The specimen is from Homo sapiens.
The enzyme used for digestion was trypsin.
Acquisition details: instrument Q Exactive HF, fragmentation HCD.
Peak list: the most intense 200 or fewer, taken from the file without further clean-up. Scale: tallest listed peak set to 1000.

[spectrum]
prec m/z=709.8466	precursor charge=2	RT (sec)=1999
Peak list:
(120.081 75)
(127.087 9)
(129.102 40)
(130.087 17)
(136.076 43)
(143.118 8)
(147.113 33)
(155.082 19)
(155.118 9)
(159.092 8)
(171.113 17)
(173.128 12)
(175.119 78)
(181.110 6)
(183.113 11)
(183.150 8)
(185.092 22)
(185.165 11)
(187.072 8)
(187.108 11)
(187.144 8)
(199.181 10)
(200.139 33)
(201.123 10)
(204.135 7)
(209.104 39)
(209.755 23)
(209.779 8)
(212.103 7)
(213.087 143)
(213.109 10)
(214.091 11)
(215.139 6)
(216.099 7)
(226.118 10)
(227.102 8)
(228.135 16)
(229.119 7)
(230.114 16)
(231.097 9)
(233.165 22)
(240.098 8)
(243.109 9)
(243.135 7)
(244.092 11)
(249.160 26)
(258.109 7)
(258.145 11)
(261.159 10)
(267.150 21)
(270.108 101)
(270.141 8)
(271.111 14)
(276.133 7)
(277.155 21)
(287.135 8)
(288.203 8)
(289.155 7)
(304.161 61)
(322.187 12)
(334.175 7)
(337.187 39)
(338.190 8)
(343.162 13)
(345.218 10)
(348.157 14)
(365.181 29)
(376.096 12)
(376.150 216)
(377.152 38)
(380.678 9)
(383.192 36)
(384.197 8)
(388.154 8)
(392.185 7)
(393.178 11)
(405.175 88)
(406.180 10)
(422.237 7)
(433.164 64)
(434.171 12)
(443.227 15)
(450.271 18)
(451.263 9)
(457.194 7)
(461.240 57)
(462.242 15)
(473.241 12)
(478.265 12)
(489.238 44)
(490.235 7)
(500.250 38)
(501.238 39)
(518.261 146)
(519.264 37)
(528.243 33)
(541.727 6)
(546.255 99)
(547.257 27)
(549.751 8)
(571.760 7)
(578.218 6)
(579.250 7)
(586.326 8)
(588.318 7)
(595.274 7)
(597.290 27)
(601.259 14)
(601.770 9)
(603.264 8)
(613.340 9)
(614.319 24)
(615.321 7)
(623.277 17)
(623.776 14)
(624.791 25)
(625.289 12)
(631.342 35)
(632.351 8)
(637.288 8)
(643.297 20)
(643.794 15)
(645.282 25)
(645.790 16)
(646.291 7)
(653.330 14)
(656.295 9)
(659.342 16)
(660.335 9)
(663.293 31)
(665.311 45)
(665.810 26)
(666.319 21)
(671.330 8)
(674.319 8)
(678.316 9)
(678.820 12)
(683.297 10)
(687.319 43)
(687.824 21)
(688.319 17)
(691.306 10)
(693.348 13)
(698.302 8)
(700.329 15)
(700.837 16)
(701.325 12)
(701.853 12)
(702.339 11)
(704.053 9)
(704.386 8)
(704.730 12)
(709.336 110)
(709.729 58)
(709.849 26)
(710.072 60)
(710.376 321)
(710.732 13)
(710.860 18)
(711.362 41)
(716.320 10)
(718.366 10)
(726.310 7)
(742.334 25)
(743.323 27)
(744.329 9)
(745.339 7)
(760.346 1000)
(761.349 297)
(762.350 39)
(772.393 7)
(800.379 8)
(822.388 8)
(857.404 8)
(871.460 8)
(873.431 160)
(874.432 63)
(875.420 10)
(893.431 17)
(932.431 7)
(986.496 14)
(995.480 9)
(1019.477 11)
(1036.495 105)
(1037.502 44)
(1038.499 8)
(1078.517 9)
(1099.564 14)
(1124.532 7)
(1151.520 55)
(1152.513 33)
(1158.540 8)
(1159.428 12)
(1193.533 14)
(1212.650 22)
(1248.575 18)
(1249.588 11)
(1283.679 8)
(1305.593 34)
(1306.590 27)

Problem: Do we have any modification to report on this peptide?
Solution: None to report.

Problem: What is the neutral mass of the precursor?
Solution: The expression (m/z − 1.00728) × 2 evaluates to 1417.679 Da.

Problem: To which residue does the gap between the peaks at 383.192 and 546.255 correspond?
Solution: The separation is 163.063, consistent with tyrosine (Y) at residue mass 163.063.

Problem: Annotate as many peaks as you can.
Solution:
175.119	y1
304.161	y2
663.293	y5
760.346	y6
380.678	y6 2+
873.431	y7
1036.495	y8
1151.520	y9
1248.575	y10
624.791	y10 2+
1305.593	y11
171.113	b2
383.192	b4
546.255	b5
659.342	b6
287.135	y2-NH3
645.282	y5-H2O
742.334	y6-H2O
743.323	y6-NH3
365.181	b4-H2O
528.243	b5-H2O
143.118	a2
518.261	a5
631.342	a6
700.837	precursor-H2O 2+
127.087	int. GP-CO
155.082	int. GP
185.092	int. PD-CO
213.087	int. PD
231.097	int. TE
249.160	int. YI-CO
270.108	int. GPD
277.155	int. YI
376.150	int. PDY
457.194	int. PTEE
136.076	immonium Y
214.091	int. PD M+1
271.111	int. GPD M+1
377.152	int. PDY M+1
384.197	b4 M+1
519.264	a5 M+1
547.257	b5 M+1
625.289	y10 2+ M+1
632.351	a6 M+1
744.329	y6-NH3 M+1
745.339	y6-NH3 M+2
761.349	y6 M+1
762.350	y6 M+2
874.432	y7 M+1
1037.502	y8 M+1
1038.499	y8 M+2
1249.588	y10 M+1
1306.590	y11 M+1

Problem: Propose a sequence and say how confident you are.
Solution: IGPDYIPTEEER
Confidence in the match: 99%

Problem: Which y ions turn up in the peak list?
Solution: y1, y2, y5, y6, y7, y8, y9, y10 and y11.

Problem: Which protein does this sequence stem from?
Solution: OCIA domain-containing protein 1 (OCIAD1, Q9NX40), residues 21 to 32.

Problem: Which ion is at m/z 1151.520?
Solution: That peak, m/z 1151.520, is y9: the last 9 residues (DYIPTEEER), charge 1+.